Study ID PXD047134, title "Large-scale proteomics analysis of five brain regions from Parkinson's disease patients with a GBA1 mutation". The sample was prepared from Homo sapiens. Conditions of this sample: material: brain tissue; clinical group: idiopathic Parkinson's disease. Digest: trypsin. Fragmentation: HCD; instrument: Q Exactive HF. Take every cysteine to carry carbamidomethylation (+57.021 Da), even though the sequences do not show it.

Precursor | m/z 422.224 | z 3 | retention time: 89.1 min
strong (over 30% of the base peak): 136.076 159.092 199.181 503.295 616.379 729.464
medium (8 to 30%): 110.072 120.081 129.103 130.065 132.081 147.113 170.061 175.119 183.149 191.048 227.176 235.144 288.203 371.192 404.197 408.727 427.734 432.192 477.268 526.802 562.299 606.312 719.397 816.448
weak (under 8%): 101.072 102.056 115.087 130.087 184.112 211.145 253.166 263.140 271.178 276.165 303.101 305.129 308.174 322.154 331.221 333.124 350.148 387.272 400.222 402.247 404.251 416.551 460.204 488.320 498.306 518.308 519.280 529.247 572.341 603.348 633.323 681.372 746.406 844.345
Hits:
- WYVPLSDKEK	0.99
Elemental formula: C60H89N13O17 | Monoisotopic mass: 1263.6499 Da | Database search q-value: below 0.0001 | Source protein: AP-1 complex subunit sigma-2 (AP1S2, P56377) | Protein positions: 18-27 | Order not fixed by the main ion series: W1-Y2, K8-E9
Ions assigned: 159.09 = imm W; 136.08 = imm Y; 606.31 = y5; 408.73 = y7(2+); 129.10 = y1-18; 816.45 = y7; 147.11 = y1; 719.40 = y6; 322.15 = a2; 130.09 = y1-17; 350.15 = b2; 404.25 = y3; 460.20 = int SDKE; 519.28 = y4; 102.06 = imm E; 416.55 = parent-17(3+)